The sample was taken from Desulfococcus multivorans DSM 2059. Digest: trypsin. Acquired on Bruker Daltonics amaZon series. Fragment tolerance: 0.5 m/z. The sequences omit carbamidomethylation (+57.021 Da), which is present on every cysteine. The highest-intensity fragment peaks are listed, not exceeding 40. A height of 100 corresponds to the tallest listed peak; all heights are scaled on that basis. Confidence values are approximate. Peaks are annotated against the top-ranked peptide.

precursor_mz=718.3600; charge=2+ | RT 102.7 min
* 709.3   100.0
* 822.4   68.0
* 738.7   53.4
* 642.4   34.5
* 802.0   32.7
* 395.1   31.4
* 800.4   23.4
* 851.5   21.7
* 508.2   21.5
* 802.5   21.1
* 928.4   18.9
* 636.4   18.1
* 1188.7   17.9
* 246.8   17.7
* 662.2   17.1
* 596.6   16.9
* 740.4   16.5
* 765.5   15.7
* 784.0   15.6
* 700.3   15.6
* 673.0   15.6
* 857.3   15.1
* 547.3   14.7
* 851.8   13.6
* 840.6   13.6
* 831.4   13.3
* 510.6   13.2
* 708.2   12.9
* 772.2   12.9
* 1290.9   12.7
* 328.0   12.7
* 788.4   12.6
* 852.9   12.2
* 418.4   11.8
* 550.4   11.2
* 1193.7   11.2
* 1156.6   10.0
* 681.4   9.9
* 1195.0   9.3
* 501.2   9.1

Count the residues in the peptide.
13 residues.

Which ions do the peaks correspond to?
precursor-H2O^2 at 709.3; y8 at 822.4; y3 at 395.1; b7 at 800.4; y4 at 508.2; b9 at 928.4; y6 at 636.4; b11 at 1188.7; y12^2 at 662.2; y7 at 765.5; b8 at 857.3; y11 at 1193.7; b4 at 501.2

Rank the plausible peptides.
IEEELGEGALFTK - 99%

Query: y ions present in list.
y3, y4, y6, y7, y8, y11 and y12.

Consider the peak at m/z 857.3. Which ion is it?
The peak at m/z 857.3 is b8: the first 8 residues (IEEELGEG), charge 1+.

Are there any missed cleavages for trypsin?
No missed sites.